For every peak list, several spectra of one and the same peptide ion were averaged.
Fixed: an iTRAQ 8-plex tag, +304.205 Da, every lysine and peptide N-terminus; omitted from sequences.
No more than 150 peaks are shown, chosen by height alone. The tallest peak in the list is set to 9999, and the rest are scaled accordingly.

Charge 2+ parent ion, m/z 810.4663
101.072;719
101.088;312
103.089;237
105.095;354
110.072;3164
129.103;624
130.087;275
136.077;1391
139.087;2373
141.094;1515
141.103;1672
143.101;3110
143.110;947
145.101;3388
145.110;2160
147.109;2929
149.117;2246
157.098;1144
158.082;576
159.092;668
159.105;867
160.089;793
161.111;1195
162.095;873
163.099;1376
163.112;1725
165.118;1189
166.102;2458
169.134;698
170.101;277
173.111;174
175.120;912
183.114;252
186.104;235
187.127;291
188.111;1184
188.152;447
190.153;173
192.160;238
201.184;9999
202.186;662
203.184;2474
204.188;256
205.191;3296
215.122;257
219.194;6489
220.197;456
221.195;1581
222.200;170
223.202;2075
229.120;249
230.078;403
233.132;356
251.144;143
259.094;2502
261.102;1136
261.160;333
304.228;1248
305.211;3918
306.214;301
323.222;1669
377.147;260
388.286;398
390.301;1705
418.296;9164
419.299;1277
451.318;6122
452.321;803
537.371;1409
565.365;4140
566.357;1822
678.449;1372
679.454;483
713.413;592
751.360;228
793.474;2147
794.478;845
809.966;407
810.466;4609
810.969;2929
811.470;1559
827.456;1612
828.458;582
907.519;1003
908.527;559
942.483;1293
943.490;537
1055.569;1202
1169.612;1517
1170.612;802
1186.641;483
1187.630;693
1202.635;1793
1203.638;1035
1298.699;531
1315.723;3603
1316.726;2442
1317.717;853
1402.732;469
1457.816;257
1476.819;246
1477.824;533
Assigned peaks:
451.32  y1
713.41  y3
827.46  y4
942.48  y5
1055.57  y6
1202.64  y7
418.30  b1
565.37  b2
678.45  b3
793.47  b4
907.52  b5
1169.61  b7
390.30  a1
537.37  a2
810.47  p 2+
377.15  internal DNF
305.21  tag ion
306.21  tag ion isotope
419.30  b1 isotope
452.32  y1 isotope
679.45  b3 isotope
794.48  b4 isotope
810.97  p 2+ isotope
811.47  p 2+ 2nd isotope
828.46  y4 isotope
908.53  b5 isotope
943.49  y5 isotope
1170.61  b7 isotope
1203.64  y7 isotope
Likeliest peptide: LFIDNFDK (confidence 0.99)
Modified residues: only the fixed ones
Explained intensity: 37%
Species: Escherichia coli

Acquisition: The sample analysed here came from Escherichia coli. Note that fragmentation was by HCD.